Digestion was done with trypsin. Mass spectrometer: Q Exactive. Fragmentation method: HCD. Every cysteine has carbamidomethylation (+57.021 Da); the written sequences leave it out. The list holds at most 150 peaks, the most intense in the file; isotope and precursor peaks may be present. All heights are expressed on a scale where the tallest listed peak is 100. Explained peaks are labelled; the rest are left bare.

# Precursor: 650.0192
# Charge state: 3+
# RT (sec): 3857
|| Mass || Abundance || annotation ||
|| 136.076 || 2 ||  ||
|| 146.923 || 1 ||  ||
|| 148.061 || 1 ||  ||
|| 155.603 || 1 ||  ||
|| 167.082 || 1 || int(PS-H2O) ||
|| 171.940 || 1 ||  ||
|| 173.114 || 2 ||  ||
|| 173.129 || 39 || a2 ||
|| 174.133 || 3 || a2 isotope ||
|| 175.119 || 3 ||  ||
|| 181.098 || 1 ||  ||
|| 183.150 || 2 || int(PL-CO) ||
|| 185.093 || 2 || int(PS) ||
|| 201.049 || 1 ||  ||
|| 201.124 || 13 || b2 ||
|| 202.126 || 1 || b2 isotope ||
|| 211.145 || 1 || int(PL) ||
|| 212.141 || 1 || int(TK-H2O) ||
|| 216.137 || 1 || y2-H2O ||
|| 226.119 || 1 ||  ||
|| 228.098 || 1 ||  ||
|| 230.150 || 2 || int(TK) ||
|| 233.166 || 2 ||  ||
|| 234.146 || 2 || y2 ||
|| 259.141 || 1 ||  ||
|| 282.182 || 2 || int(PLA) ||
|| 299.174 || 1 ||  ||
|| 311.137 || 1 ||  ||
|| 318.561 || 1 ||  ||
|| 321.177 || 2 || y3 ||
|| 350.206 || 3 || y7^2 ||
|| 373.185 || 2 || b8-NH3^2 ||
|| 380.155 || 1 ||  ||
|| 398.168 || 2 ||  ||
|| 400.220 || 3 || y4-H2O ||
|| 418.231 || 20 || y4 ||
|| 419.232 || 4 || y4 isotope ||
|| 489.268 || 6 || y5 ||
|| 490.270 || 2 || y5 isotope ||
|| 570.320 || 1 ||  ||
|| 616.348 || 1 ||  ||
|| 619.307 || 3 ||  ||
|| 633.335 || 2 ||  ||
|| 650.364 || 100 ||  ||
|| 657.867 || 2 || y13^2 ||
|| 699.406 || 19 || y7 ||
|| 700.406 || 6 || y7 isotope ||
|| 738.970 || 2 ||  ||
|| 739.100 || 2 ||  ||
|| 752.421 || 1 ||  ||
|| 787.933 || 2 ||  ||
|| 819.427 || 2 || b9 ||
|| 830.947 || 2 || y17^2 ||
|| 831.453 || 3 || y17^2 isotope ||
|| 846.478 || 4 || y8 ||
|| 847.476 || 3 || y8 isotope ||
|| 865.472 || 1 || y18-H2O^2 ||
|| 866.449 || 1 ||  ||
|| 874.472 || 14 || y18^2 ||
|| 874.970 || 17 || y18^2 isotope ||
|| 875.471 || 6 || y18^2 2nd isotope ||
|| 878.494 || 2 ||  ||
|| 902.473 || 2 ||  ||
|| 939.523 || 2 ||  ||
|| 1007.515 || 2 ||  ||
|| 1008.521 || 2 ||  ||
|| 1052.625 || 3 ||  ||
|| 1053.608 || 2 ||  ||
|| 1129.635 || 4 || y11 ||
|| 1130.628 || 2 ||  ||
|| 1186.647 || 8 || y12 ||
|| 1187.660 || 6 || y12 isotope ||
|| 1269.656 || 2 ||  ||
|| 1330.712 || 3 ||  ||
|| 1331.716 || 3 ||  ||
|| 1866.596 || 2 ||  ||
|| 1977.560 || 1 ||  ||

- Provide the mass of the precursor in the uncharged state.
  1947.036 Da, obtained as 3 × (m/z − 1.00728).

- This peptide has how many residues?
  Its length is 20 residues.

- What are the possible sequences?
  TVSSASTKGPSVFPLAPSSK (confident)